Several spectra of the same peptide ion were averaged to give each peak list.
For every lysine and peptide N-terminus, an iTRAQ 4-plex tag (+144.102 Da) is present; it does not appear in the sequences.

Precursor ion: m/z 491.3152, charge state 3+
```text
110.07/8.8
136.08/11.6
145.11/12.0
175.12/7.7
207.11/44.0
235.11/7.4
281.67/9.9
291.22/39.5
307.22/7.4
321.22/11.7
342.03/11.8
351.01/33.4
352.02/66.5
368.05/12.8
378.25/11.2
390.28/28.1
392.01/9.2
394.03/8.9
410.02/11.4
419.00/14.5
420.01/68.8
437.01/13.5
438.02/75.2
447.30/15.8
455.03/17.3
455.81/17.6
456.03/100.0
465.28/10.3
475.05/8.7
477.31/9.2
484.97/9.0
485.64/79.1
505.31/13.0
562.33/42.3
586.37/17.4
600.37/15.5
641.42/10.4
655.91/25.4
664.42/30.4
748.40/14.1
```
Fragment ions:
291.22 y1+ +K
378.25 y2+ +S
465.28 y3+ +S
562.33 y4+ +P
281.67 y4++
586.37 y9++
641.42 b4+
321.22 b4++
455.81 b6++ +IR
447.30 b6-NH3++
485.64 prec-NH3+++
145.11 intact tag
Sequences that fit: {"RQVLIRPSSK": "99%"}
PTMs: only the fixed ones
Explained intensity: 29%
Bonds covered: 6 of 9

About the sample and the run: Taxonomy: Plasmodium falciparum. Precursors were fragmented using HCD.